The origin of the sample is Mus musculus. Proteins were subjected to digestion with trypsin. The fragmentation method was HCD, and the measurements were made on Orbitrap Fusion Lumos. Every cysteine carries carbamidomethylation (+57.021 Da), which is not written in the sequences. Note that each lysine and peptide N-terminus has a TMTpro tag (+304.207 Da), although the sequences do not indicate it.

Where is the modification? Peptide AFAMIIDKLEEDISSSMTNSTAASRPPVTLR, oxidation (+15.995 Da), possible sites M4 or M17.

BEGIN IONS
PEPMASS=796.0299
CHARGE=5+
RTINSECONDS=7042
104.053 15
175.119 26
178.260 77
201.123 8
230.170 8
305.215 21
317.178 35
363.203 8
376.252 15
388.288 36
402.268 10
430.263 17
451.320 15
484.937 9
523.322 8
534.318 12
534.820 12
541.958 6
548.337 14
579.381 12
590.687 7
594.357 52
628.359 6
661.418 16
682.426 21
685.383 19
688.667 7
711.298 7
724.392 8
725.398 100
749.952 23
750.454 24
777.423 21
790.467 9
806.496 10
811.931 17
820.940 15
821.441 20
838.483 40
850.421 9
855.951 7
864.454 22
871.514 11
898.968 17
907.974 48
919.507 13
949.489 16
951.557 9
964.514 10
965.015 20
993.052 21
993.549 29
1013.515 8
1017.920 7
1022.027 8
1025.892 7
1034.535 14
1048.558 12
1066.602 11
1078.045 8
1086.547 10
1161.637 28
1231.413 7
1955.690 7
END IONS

The modification must be on M17, not on M4, to fit b4 at 725.398, b8^2+ at 749.952 and b5 at 838.483. AFAMIIDKLEEDISSSM[Oxidation]TNSTAASRPPVTLR, modified at M17.

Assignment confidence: 99%
Fragment ions:
immonium M	104.053
y1	175.119
cleaved tag	305.215
b1	376.252
b2	523.322
y10^2+	534.318
y10^2+ isotope	534.820
b3	594.357
y12^2+	628.359
int(IDK)	661.418
y6	682.426
y13^2+	685.383
b4	725.398
b8^2+	749.952
b8^2+ isotope	750.454
int(DKLE)	790.467
b9^2+	806.496
b5	838.483
b6	951.557
b12^2+	993.052
b12^2+ isotope	993.549
b7	1066.602